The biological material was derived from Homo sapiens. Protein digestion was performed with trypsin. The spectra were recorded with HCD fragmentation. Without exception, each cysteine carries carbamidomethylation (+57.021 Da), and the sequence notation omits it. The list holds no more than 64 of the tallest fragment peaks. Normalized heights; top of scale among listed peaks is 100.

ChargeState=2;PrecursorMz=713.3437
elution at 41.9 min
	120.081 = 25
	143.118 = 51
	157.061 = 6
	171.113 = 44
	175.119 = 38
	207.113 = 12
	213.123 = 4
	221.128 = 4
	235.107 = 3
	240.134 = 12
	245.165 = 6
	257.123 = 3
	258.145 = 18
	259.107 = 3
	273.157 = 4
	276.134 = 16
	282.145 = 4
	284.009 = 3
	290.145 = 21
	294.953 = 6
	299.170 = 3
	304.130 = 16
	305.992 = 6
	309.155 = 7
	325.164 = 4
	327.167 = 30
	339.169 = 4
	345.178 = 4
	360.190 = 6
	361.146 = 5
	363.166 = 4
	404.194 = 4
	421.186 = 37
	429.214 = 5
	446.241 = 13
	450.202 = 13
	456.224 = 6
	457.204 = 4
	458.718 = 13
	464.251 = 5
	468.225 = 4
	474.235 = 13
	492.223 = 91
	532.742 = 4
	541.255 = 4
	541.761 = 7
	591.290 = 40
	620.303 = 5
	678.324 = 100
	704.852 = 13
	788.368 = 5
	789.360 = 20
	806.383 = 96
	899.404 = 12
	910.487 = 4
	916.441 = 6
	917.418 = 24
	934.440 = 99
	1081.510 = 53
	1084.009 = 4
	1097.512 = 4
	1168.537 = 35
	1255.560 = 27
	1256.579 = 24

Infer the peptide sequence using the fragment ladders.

The precursor appears at m/z 713.3437 with charge 2+; its neutral mass is 1424.673 Da.

y-ion series, C-terminus onward, starting at 19.018 (water plus a proton):
y1 175.119: +156.101 = R
y2 290.145: +115.026 = D
y3 421.186: +131.041 = M
y4 492.223: +71.037 = A
y5 591.290: +99.067 = V
y6 678.324: +87.034 = S
y7 806.383: +128.059 = Q
y8 934.440: +128.057 = Q
y9 1081.510: +147.070 = F
y10 1168.537: +87.027 = S
Difference between MH+ and the last y ion: 257.14 = a gap that may be E + K, or R + T (this step gives no order)

Stepping through the b ions from the N-terminus, beginning from a proton (1.007):
b2 171.113: +170.106 = a gap that may be A + V, or G + L/I (this step gives no order)
b3 258.145: +87.032 = S
b4 345.178: +87.033 = S
b6 620.303: +275.125 = a gap that may be F + Q, or K + M(+15.99) (this step gives no order)

These steps get as far as {170.106}SSFQQSVAMDR, leaving the gaps open.

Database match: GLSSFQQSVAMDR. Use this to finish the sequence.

170.106 Da is GL, whose residues add up to 170.106.
Peptide mass: 1424.672 Da (calculated).

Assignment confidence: confident
Fragment annotation: 120.081: immonium F | 143.118: a2 | 171.113: b2 | 175.119: y1 | 207.113: int SF-CO | 235.107: int SF | 240.134: b3-H2O | 257.123: int QQ | 258.145: b3 | 276.134: int FQ | 290.145: y2 | 327.167: b4-H2O | 345.178: b4 | 363.166: int SFQ | 404.194: int FQQ | 421.186: y3 | 458.718: y8-H2O^2 | 474.235: b5-H2O | 492.223: y4 | 532.742: y9-NH3^2 | 541.255: y9^2 | 591.290: y5 | 620.303: b6 | 678.324: y6 | 788.368: y7-H2O | 789.360: y7-NH3 | 806.383: y7 | 917.418: y8-NH3 | 934.440: y8 | 1081.510: y9 | 1168.537: y10